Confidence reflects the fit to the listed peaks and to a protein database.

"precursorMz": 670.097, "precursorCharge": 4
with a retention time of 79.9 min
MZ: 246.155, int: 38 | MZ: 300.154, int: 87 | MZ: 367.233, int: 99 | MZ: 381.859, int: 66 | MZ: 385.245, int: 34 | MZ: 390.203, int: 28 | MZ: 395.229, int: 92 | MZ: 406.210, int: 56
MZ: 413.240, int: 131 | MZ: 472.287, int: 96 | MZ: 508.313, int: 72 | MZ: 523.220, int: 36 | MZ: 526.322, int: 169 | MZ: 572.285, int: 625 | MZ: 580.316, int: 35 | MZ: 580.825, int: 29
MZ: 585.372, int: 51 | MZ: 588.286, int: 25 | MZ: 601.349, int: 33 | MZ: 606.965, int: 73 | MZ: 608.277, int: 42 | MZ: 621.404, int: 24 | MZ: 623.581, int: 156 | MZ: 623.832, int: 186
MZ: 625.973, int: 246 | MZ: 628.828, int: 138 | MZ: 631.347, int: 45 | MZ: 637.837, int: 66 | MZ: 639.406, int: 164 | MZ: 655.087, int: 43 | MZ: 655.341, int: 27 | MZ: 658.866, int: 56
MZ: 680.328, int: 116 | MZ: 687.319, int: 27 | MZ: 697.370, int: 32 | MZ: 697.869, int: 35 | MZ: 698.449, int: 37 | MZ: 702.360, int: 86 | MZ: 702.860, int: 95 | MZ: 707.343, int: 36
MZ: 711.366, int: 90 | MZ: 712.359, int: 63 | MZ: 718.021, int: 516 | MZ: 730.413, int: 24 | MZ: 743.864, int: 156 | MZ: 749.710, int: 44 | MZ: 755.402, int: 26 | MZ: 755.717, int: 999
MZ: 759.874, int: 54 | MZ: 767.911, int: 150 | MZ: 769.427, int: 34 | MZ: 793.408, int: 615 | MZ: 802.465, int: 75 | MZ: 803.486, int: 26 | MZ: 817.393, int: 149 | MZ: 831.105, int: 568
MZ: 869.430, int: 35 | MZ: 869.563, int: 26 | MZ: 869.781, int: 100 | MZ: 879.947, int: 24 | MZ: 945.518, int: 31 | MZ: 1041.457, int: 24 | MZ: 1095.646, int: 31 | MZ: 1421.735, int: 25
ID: ADLLLLYGGKDDFIPEEERN(deam)AVAK (likely, 80%)
Observed mass: 2676.359 Da
Annotation: [(572.285, "y(10)^2"), (381.859, "y(10)^3"), (628.828, "y(11)^2"), (702.360, "y(12)^2"), (759.874, "y(13)^2"), (817.393, "y(14)^2"), (606.965, "y(16)^3"), (625.973, "y(17)^3"), (680.328, "y(18)^3"), (718.021, "y(19)^3"), (755.717, "y(20)^3"), (793.408, "y(21)^3"), (831.105, "y(22)^3"), (623.581, "y(22)^4"), (300.154, "b(3)"), (413.240, "b(4)"), (526.322, "b(5)"), (639.406, "b(6)"), (802.465, "b(7)"), (580.316, "b(11)^2"), (637.837, "b(12)^2"), (1421.735, "b(13)"), (711.366, "b(13)^2"), (767.911, "b(14)^2"), (395.229, "b(4)-H2O"), (508.313, "b(5)-H2O"), (702.860, "b(13)-NH3^2"), (385.245, "a(4)"), (406.210, "internal YGGK"), (623.832, "y(22)^4 iso1")]

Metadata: Peptides were generated by digestion with trypsin. Instrument and fragmentation method: LTQ Orbitrap Velos, CID.